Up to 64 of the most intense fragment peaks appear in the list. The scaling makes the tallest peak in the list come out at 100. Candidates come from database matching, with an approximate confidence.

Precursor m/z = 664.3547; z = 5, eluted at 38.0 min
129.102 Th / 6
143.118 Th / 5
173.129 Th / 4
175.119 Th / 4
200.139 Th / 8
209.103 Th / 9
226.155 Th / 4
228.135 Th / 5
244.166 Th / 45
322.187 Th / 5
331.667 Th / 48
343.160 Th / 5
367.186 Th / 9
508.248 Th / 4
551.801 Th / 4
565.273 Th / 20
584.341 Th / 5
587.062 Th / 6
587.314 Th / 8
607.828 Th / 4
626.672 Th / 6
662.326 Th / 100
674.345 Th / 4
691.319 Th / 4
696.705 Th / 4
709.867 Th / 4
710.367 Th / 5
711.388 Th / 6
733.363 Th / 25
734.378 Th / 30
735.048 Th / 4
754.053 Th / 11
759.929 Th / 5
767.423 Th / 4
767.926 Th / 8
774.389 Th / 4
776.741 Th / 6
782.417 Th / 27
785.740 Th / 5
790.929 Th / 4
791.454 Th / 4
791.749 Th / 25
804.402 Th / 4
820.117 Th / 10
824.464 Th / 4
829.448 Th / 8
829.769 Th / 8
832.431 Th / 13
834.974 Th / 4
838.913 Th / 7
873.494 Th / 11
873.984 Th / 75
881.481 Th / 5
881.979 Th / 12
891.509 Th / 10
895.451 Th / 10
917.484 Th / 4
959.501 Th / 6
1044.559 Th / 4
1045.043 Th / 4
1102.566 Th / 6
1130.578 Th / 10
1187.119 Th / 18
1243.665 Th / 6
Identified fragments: y1+ +R 175.119; y4+ +FGE 508.248; y5+ +G 565.273; y6+ +P 662.326; y6++ 331.667; y7+ +A 733.363; y7++ 367.186; y8+ +V 832.431; b6+ 691.319; b7+ +I 804.402; b8+ +L 917.484; b10++ +GK 551.801; b12++ +NM 674.345; b13++ +A 709.867; b14++ +E 774.389; b15++ +E 838.913; b16++ +L 895.451; b17++ +K 959.501; b19++ +GL 1044.559; b19+++ 696.705; b20+++ +D 735.048; b21++ +G 1130.578; b21+++ 754.053; b22++ +I 1187.119; b22+++ 791.749; b23++ +L 1243.665; b23+++ 829.448; a2+ 173.129; internal GLDG 343.160; b13++ isotope 710.367
Best candidate: SIHSEHILGKNMAEELKGLDGILVAPGFGER
Assignment confidence: confident
Alternative assignments: -
Bonds covered: 20 of 30 | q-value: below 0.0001 | Source protein: CTP synthase (pyrG, F0RH17) | Position in protein: 331-361 | Neutral mass: 3316.737 Da

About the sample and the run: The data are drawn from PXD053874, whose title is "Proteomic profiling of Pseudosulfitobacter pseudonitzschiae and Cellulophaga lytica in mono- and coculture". The study's record names Cellulophaga lytica and Pseudosulfitobacter pseudonitzschiae. Sample details: material: cells from agar colonies; medium: RMAR agar (1.2% agar). Digestion of the proteins employed trypsin. Which instrument and fragmentation? Orbitrap Exploris 480 and HCD.